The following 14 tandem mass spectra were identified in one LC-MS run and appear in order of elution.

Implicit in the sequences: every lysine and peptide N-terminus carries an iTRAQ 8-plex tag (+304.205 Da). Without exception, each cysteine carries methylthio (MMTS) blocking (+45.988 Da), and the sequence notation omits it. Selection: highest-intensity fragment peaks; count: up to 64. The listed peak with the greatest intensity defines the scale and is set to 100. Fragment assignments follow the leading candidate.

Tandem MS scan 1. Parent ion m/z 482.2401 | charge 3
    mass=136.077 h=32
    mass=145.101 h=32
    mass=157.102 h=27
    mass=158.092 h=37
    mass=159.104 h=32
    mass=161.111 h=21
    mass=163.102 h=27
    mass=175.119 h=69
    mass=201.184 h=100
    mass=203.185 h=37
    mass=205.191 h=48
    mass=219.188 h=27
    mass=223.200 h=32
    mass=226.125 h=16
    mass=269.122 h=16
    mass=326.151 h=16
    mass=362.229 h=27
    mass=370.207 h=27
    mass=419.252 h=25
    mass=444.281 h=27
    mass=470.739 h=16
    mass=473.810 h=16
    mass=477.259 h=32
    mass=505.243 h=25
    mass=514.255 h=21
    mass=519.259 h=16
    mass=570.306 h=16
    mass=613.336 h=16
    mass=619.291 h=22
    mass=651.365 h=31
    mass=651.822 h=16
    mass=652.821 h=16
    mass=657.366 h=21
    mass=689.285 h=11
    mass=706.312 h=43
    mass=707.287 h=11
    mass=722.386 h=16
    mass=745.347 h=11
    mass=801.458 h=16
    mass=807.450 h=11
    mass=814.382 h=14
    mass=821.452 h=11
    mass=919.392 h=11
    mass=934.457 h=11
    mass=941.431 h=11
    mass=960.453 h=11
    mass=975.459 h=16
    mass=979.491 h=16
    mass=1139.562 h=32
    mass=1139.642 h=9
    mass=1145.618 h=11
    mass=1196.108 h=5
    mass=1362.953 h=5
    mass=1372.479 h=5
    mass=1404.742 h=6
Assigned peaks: 175.119 y1 +R, 505.243 y5, 619.291 y6 +N, 706.312 y7 +S, 370.207 b3^2 +RYD, 470.739 b5^2 +SN, 514.255 b6^2 +S, 158.092 y1-17, 689.285 y7-17, 722.386 b3-17, 136.077 imm(Y)
Best hit: RYDSNSGGER (almost certain)
Neutral mass: 1443.698 Da
Residues the ladder does not order: R1-D3, G7-E9

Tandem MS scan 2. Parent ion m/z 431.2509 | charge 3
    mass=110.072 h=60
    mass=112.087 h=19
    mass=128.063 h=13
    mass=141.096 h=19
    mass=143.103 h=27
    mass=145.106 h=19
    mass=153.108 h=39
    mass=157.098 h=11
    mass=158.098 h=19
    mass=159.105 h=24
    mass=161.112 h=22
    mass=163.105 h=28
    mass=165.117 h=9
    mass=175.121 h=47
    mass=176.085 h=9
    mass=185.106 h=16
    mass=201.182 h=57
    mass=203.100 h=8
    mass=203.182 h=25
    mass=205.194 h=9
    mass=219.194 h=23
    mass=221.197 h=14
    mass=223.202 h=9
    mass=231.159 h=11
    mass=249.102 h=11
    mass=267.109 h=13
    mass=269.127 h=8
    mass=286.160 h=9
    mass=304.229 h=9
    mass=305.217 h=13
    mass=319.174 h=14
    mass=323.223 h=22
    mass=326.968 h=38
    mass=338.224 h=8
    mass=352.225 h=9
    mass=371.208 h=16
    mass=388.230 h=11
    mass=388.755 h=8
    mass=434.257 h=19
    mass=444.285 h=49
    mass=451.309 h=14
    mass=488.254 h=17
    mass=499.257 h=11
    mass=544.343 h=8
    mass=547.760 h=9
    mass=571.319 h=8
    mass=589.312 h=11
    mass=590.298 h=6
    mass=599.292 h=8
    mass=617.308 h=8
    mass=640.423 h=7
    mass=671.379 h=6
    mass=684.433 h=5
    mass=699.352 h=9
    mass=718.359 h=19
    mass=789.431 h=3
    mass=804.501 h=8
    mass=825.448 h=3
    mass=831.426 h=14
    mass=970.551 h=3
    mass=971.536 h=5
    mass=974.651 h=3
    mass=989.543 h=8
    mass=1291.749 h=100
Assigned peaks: 175.121 y1 +R, 488.254 y4 +ANQ, 617.308 y5 +E, 718.359 y6 +T, 831.426 y7 +L, 231.159 b1^2 +R, 338.224 b3^2 +LT, 804.501 b4 +E, 599.292 y5-18, 1291.749 precursor, 112.087 imm(R-17)
Best hit: RLTEANQR (highly likely)
Neutral mass: 1290.731 Da
Residues the ladder does not order: A5-Q7

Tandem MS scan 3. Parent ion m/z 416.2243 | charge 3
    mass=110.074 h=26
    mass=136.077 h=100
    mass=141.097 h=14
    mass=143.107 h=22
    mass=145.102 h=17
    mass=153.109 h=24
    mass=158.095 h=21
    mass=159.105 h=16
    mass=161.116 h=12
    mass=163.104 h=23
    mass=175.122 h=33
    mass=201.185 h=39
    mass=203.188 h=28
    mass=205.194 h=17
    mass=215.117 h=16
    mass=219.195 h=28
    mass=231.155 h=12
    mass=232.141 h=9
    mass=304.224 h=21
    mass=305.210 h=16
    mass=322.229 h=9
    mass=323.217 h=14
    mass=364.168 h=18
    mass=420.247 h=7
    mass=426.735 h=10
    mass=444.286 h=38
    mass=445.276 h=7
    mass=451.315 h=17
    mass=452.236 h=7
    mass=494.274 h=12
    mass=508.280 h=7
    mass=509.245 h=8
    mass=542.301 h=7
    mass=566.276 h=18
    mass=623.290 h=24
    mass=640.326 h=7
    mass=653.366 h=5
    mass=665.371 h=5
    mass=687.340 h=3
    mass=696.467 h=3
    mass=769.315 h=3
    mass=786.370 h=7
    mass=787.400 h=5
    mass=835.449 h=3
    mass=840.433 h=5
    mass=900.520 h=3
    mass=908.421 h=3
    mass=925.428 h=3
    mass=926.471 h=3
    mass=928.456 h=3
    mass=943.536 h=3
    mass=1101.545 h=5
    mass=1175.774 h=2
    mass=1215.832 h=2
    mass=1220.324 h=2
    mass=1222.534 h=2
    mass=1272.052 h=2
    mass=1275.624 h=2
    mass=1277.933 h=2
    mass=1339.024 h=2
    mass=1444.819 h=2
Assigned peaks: 175.122 y1 +R, 232.141 y2 +G, 509.245 y5 +GGY, 566.276 y6 +G, 623.290 y7 +G, 426.735 b6^2, 158.095 y1-17, 215.117 y2-17, 769.315 y8-17, 835.449 b6-17, 136.077 imm(Y)
Best hit: RYGGGGYGR (almost certain)
Neutral mass: 1245.651 Da
Residues the ladder does not order: R1-Y2

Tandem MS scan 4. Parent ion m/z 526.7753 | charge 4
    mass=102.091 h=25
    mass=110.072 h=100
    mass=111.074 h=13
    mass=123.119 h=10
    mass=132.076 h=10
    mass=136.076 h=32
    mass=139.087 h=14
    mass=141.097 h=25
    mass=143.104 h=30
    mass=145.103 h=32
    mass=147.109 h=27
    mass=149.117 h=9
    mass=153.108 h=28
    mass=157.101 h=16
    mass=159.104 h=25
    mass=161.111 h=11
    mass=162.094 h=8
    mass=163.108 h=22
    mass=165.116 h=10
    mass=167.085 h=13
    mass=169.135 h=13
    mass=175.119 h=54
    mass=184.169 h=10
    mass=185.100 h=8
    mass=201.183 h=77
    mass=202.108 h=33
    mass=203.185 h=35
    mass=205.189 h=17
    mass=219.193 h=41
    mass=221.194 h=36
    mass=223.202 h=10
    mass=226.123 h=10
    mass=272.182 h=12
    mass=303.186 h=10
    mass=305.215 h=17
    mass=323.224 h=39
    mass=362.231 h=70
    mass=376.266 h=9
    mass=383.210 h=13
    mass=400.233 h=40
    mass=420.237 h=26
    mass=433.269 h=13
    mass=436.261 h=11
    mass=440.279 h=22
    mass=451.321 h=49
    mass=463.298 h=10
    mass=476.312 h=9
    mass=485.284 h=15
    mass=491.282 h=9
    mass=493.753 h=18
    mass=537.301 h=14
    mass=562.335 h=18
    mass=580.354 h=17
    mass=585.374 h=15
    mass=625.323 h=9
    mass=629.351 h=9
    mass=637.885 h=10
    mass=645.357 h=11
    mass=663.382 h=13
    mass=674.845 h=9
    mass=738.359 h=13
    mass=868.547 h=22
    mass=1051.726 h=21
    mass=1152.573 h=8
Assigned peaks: 175.119 y1 +R, 400.233 y3 +PQ, 738.359 y6 +NSH, 562.335 b2 +WA, 663.382 b3 +T, 493.753 b6^2 +HGE, 383.210 y3-17, 645.357 b3-18, 1152.573 b8-18, 625.323 b9-18^2, 674.845 b10-18^2, 463.298 a1, 110.072 imm(H), 305.215 whole tag, 111.074 imm(H) iso1
Best hit: WATHGEPSPVNSHPQR (highly likely)
Neutral mass: 2103.072 Da
Residues the ladder does not order: W1-A2, H4-E6, P7-V10, N11-H13, P14-Q15

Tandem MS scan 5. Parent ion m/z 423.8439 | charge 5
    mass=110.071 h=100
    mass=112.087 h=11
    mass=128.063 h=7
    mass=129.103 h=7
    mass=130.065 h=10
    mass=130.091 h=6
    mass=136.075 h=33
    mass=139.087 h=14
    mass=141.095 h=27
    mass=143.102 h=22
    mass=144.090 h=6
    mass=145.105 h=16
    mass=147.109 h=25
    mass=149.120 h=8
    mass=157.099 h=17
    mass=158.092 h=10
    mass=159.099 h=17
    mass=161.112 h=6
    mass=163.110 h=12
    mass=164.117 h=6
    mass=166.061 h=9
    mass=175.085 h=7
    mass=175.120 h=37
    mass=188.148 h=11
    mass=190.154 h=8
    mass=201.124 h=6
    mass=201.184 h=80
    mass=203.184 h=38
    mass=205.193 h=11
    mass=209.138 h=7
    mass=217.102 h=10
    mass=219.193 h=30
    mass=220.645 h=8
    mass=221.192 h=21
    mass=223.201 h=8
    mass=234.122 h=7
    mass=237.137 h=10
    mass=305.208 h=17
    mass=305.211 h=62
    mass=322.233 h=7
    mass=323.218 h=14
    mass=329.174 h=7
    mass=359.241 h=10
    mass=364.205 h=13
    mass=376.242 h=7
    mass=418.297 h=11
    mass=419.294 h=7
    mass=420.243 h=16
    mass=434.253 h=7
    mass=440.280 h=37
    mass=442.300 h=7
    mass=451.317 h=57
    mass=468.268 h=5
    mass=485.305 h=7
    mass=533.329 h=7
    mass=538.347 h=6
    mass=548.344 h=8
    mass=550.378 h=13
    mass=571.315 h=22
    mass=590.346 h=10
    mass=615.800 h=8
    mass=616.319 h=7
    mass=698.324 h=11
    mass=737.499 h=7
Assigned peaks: 451.317 y1 +K, 550.378 y2 +V, 434.253 b1 +E, 590.346 b2 +R, 364.205 b3^2 +H, 615.800 b8^2, 110.071 imm(H), 112.087 imm(R-17), 305.208 whole tag
Best hit: ERHPGSFDVVHVK (almost certain)
Neutral mass: 2114.183 Da
Residues the ladder does not order: P4-D8, V9-H11

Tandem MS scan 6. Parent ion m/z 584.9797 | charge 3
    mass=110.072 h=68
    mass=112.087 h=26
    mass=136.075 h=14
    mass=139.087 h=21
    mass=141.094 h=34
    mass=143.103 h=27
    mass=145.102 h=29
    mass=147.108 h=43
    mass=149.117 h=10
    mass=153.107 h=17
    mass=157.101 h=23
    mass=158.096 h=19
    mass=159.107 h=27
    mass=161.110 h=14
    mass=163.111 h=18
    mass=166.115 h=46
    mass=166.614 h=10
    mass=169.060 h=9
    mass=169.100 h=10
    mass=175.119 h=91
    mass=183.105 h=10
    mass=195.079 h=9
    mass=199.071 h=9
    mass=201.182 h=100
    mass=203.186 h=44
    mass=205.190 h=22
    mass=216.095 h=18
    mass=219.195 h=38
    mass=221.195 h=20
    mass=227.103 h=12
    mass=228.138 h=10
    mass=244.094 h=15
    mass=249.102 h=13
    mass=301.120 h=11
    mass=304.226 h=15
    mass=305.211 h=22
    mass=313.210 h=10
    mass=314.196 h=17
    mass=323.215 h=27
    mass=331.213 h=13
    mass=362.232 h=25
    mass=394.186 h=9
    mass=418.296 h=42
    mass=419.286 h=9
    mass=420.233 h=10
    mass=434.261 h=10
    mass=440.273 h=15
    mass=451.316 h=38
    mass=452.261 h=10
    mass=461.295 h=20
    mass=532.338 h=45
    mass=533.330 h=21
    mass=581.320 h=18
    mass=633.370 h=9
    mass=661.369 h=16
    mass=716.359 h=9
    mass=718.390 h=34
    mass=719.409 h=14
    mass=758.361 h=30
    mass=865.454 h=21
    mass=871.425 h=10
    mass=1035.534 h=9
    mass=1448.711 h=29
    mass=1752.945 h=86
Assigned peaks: 175.119 y1 +R, 166.115 y2^2 +R, 1035.534 y8, 418.296 b1 +L, 532.338 b2 +N, 313.210 y2-18, 314.196 y2-17, 758.361 y6-17, 112.087 imm(R-17), 305.211 whole tag
Best hit: LNEGFISQNDRR (highly likely)
Neutral mass: 1751.917 Da
Residues the ladder does not order: E3-G4, F5-D10

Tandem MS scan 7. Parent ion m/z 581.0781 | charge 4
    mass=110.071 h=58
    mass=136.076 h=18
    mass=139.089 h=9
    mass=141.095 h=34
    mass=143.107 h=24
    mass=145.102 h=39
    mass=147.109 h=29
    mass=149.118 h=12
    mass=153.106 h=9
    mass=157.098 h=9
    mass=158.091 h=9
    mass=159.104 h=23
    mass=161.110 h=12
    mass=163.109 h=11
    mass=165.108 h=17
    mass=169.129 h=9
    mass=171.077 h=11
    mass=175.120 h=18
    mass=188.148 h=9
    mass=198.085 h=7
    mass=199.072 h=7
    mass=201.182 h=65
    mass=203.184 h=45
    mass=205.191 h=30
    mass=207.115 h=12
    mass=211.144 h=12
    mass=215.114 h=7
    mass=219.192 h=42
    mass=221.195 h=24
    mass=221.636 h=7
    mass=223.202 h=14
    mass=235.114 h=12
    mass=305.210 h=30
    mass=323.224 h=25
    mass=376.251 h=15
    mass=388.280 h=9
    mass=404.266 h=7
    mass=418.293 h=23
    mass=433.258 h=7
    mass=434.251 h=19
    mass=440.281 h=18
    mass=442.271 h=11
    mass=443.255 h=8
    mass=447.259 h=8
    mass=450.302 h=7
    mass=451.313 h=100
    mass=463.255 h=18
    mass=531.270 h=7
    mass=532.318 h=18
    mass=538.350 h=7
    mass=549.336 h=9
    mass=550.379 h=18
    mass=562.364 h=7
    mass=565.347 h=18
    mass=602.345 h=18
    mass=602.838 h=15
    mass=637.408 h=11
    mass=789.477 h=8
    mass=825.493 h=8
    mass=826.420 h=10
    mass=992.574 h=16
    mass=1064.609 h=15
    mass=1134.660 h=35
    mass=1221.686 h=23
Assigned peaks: 451.313 y1 +K, 550.379 y2 +V, 637.408 y3 +S, 825.493 y5 +ST, 447.259 b5^2, 992.574 b6 +V, 532.318 b7^2 +A, 1134.660 b8 +A, 1221.686 b9 +S, 602.345 b9-18^2, 602.838 b9-17^2, 305.210 whole tag
Best hit: SRPFTVAASFQSTSVK (almost certain)
Neutral mass: 2320.283 Da
Residues the ladder does not order: S1-T5, F10-Q11, S12-T13

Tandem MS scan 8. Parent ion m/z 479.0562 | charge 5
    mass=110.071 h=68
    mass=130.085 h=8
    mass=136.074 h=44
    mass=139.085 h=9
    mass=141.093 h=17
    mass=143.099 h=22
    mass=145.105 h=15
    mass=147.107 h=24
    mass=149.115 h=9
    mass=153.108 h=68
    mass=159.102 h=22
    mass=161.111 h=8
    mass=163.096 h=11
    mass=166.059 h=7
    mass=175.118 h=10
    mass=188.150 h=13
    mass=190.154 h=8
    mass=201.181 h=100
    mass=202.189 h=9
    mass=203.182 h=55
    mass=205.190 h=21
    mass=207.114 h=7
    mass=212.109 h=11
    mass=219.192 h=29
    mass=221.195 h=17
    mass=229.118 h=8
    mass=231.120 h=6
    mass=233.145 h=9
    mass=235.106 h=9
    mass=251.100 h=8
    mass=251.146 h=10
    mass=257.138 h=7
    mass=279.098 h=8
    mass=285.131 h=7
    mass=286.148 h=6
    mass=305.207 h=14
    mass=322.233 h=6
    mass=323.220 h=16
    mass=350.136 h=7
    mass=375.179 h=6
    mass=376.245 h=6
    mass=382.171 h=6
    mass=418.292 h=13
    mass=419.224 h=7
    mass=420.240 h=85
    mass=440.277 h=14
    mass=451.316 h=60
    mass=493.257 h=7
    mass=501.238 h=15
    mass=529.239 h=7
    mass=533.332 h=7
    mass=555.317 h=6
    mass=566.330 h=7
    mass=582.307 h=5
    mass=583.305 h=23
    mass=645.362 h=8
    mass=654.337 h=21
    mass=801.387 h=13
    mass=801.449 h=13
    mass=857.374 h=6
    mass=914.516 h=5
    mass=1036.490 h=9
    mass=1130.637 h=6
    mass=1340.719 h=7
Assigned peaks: 451.316 y1 +K, 1340.719 y9, 493.257 y10^3 +H, 420.240 b1 +D, 583.305 b2 +Y, 654.337 b3 +A, 555.317 a2, 110.071 imm(H), 136.074 imm(Y)
Best hit: DYAFIHFDERDGAVK (highly likely)
Neutral mass: 2390.245 Da
Residues the ladder does not order: F4-I5, F7-V14

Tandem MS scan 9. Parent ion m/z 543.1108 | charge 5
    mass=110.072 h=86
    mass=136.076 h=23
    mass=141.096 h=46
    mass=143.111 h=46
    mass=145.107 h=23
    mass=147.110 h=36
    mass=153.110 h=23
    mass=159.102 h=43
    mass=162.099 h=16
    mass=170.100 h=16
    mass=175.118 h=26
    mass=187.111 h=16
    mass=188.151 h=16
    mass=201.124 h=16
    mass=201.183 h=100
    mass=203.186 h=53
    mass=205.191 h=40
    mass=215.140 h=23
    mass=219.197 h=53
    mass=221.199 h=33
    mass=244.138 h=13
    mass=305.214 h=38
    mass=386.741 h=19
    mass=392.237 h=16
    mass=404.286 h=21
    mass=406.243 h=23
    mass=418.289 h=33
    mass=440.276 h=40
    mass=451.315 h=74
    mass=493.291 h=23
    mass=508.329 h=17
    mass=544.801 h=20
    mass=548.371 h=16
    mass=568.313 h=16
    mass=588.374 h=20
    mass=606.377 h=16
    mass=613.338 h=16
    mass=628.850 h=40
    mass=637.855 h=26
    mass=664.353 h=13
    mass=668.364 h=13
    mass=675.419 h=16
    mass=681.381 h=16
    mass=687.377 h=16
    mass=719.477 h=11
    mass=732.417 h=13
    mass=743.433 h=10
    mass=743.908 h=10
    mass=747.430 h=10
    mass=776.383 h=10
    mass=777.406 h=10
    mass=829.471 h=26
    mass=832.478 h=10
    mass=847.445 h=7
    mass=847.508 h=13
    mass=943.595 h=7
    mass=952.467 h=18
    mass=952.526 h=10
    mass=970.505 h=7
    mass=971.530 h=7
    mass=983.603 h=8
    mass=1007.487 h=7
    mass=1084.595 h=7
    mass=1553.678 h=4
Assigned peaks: 451.315 y1 +K, 508.329 y2 +G, 732.417 y4 +HS, 829.471 y5 +P, 613.338 y9^2, 777.406 b4, 544.801 b7^2 +TPL, 637.855 b9^2 +VS, 687.377 b10^2 +V, 743.908 b11^2 +L, 406.243 y5-18^2, 628.850 b9-18^2, 110.072 imm(H)
Best hit: NSDRTPLVSVLLEGPPHSGK (highly likely)
Neutral mass: 2710.518 Da
Residues the ladder does not order: N1-R4, T5-L7, V8-S9, L12-P15, H17-S18

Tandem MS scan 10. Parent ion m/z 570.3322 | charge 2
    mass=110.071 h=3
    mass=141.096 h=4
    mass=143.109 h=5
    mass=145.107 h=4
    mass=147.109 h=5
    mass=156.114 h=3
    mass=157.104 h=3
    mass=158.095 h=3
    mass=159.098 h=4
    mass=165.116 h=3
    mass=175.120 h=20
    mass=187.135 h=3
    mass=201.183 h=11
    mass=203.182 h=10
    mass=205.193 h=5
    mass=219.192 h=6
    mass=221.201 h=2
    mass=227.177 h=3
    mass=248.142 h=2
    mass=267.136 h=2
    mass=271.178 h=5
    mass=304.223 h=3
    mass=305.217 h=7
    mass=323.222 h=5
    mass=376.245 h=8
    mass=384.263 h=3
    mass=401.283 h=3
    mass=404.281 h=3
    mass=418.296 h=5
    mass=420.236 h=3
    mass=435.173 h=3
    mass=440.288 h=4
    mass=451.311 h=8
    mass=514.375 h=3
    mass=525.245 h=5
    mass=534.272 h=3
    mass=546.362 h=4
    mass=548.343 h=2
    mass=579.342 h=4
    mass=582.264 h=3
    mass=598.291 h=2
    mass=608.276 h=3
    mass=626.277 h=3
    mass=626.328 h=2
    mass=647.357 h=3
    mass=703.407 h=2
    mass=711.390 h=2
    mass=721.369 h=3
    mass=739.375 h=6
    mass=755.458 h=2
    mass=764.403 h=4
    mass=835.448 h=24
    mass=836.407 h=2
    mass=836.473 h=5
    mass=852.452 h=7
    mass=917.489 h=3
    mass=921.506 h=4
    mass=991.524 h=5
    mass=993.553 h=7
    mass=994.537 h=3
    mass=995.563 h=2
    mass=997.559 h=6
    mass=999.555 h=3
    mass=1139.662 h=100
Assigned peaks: 175.120 y1 +R, 401.283 y3 +LL, 514.375 y4 +I, 764.403 y6 +CT, 376.245 b1 +A, 525.245 b2 +C, 626.277 b3 +T, 739.375 b4 +I, 852.452 b5 +L, 158.095 y1-17, 271.178 y2-17, 384.263 y3-17, 608.276 b3-18, 721.369 b4-18, 598.291 a3
Best hit: ACTILLR (almost certain)
Neutral mass: 1138.650 Da
Residues the ladder does not order: none

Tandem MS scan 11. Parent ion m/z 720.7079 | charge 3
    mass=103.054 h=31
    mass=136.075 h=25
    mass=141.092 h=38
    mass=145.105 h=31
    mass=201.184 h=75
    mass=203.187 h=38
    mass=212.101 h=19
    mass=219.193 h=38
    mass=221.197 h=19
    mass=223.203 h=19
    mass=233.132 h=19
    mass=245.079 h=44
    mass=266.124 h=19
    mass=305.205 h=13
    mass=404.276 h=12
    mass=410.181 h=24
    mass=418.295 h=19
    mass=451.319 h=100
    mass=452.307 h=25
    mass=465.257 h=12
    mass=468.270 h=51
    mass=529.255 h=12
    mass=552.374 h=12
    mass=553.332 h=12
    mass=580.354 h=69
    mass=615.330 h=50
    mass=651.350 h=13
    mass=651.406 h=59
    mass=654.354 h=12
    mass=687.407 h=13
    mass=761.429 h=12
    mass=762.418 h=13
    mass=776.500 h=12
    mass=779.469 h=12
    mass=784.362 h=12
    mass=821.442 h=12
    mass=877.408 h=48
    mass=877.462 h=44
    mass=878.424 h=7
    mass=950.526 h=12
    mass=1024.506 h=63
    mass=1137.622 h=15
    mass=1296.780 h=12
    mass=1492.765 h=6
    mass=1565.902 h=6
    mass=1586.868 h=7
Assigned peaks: 451.319 y1 +K, 580.354 y2 +E, 651.406 y3 +A, 779.469 y4 +Q, 468.270 b1 +Y, 762.418 b3 +FF, 1024.506 b5 +DF, 136.075 imm(Y)
Best hit: YFFDFLDEQAEK (almost certain)
Neutral mass: 2159.102 Da
Residues the ladder does not order: D4-F5, L6-E8

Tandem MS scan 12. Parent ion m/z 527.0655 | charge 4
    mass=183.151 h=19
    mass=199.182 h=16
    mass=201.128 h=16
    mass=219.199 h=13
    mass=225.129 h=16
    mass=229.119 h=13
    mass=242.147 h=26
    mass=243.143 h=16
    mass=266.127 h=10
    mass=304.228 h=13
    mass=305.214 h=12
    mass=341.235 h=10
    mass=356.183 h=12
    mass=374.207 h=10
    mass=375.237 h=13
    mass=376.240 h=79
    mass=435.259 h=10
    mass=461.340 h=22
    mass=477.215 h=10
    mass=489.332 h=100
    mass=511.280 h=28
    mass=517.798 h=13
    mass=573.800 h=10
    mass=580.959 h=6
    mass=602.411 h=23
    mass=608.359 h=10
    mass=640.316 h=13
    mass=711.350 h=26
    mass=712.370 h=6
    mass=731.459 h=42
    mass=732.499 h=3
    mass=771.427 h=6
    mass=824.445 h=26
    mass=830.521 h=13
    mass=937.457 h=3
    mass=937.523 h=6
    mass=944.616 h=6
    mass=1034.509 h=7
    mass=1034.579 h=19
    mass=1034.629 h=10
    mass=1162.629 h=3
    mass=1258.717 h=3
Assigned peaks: 511.280 y4, 640.316 y5 +E, 711.350 y6 +A, 356.183 y6^2, 824.445 y7 +I, 937.523 y8 +L, 1034.579 y9 +P, 517.798 y9^2, 1162.629 y10 +Q, 489.332 b2 +AL, 602.411 b3 +I, 731.459 b4 +E, 830.521 b5 +V, 461.340 a2, 229.119 int EV, 242.147 int LQ, 266.127 int HQ, 305.214 whole tag
Best hit: ALIEVLQPLIAEHQAR (almost certain)
Neutral mass: 2104.233 Da
Residues the ladder does not order: A1-L2, H13-R16

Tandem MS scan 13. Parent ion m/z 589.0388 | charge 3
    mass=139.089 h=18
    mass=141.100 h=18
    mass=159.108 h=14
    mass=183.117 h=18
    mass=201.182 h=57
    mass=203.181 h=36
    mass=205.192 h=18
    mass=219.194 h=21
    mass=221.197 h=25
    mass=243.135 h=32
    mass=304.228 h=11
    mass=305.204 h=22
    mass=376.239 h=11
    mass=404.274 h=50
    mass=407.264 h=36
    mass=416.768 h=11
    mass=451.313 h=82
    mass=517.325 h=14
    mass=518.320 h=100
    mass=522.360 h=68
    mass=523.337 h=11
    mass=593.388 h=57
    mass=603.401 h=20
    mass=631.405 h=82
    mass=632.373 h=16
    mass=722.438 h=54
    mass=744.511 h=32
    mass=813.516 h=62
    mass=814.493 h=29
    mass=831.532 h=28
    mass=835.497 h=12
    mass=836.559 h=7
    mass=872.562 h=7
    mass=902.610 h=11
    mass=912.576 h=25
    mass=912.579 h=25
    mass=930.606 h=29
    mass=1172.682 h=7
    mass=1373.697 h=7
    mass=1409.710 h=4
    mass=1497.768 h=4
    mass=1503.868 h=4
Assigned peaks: 451.313 y1 +K, 522.360 y2 +A, 593.388 y3 +A, 722.438 y4 +E, 404.274 b1 +V, 518.320 b2 +N, 631.405 b3 +L, 831.532 b5 +LS, 930.606 b6 +V, 813.516 b5-18, 814.493 b5-17, 912.579 b6-18, 603.401 a3, 243.135 int LE
Best hit: VNLLSVLEAAK (almost certain)
Neutral mass: 1764.095 Da
Residues the ladder does not order: L4-S5

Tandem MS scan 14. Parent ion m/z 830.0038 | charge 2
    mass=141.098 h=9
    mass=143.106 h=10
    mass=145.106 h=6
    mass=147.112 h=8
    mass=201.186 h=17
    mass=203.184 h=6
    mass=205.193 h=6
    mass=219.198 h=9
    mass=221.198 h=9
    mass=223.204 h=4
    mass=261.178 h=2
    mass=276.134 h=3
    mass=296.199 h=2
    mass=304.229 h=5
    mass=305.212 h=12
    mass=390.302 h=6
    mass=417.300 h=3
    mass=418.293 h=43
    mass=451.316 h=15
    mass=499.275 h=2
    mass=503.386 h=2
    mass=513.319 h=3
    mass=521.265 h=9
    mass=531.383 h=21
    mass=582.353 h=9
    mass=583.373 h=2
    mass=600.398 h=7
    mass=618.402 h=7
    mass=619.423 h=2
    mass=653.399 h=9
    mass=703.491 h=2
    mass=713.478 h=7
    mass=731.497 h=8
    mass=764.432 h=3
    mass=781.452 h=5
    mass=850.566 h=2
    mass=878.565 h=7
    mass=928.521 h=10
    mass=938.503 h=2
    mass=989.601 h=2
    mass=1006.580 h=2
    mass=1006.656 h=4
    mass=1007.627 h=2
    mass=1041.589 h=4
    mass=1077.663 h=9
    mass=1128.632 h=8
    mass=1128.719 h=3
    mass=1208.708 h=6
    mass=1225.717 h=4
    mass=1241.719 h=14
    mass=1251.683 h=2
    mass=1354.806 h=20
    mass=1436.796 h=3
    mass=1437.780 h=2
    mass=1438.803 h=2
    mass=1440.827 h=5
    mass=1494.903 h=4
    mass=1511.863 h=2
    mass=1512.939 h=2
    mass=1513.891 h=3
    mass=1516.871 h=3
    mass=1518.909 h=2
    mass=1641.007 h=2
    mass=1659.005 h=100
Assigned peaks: 451.316 y1 +K, 582.353 y2 +M, 653.399 y3 +A, 781.452 y4 +Q, 928.521 y5 +F, 1041.589 y6 +L, 1128.632 y7 +S, 1241.719 y8 +I, 418.293 b1 +L, 531.383 b2 +I, 618.402 b3 +S, 731.497 b4 +L, 878.565 b5 +F, 1077.663 b7 +QA, 1208.708 b8 +M, 764.432 y4-17, 600.398 b3-18, 713.478 b4-18, 989.601 b6-17, 390.302 a1, 503.386 a2, 850.566 a5, 1659.005 precursor, 276.134 int FQ, 305.212 whole tag
Best hit: LISLFQAMK (almost certain)
Neutral mass: 1657.993 Da
Residues the ladder does not order: none

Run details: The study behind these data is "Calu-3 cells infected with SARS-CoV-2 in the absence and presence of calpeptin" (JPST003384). Taxonomy: Homo sapiens. Sample details: strain: Calu-3; material: cells. The protein sample was treated with trypsin for digestion. Spectra from TripleTOF 5600.